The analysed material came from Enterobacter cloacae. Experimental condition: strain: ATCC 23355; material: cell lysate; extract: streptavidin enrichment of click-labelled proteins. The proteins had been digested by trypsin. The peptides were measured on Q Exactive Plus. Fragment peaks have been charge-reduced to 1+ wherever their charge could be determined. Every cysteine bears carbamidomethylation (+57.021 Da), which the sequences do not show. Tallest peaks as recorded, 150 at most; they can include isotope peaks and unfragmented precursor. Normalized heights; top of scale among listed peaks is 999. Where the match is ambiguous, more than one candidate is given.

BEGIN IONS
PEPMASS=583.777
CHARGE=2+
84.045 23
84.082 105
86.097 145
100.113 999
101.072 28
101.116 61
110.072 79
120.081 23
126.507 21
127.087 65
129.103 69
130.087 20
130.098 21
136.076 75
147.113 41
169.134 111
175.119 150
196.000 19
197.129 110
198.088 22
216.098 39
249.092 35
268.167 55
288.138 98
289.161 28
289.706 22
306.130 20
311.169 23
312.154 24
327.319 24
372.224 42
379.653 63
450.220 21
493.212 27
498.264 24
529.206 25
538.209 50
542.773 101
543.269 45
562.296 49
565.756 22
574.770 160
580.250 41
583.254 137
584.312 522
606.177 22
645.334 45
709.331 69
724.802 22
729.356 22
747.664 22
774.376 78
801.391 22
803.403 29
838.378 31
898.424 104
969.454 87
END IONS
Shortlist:
1) QSLEM(+15.99)SSVNR (0.99)
PTMs: oxidation on M5
Molecular formula: C45H79N15O19S
Monoisotopic mass: 1165.5397 Da
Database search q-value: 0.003
Protein match: HTH-type transcriptional regulator HexR (HWQ14_13945, A0A7H8UKV2)
Location: 111-120
Identified fragments: imm(E-H2O) (84.05), imm(L/I) (86.10), a1 (101.07), y1 (175.12), b2-H2O (198.09), b2 (216.10), y2 (289.16), b3-H2O (311.17), b3-NH3 (312.15), y5 (562.30), p-H2O++ (574.77), y6-CH4SO (645.33), y6 (709.33), y7-CH4SO (774.38), y7 (838.38)